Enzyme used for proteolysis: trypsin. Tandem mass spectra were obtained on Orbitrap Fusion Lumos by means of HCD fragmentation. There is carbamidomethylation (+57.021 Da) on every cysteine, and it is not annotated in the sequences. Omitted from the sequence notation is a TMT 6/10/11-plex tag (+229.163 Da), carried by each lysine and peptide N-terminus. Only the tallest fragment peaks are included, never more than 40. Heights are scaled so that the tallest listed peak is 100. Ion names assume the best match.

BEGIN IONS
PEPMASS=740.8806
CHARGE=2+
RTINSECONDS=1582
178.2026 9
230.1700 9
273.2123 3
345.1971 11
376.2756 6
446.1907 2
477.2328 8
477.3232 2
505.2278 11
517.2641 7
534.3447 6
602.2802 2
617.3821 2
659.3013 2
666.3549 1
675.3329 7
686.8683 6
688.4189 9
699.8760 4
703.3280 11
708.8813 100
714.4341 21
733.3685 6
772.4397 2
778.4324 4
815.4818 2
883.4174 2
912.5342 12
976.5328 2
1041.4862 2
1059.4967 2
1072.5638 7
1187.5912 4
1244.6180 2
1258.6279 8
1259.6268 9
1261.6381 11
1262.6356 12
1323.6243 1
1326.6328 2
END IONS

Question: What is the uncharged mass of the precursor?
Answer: 1479.747 Da, which is the difference m/z − 1.00728 multiplied by 2.

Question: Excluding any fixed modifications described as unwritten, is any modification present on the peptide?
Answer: Yes, record oxidation on M6.

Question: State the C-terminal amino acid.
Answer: Lysine, symbol K.

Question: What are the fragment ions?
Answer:
| m/z | ion |
|---|---|
| 376.2756 | y1 +K |
| 477.3232 | y2 +T |
| 534.3447 | y3 +G |
| 778.4324 | y5 +PM(+15.99) |
| 976.5328 | y7 +PT |
| 345.1971 | b1 +D |
| 505.2278 | b2 +C |
| 602.2802 | b3 +P |
| 703.3280 | b4 +T |
| 617.3821 | y4-CH4SO |
| 714.4341 | y5-CH4SO |
| 815.4818 | y6-CH4SO |
| 912.5342 | y7-CH4SO |
| 1072.5638 | y8-CH4SO |
| 883.4174 | b6-CH4SO |
| 1041.4862 | b8-CH4SO |
| 477.2328 | a2 |
| 675.3329 | a4 |
| 708.8813 | p-CH4SO++ |
| 230.1700 | cleaved tag |

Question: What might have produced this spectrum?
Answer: DCPTPM(+15.99)GTK - 99%

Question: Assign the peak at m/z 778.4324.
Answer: m/z 778.4324 is labelled y5, which refers to the last 5 residues (PMGTK), charge 1+.

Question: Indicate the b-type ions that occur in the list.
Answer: b1, b2, b3 and b4.

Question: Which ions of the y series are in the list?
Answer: y1, y2, y3, y5 and y7.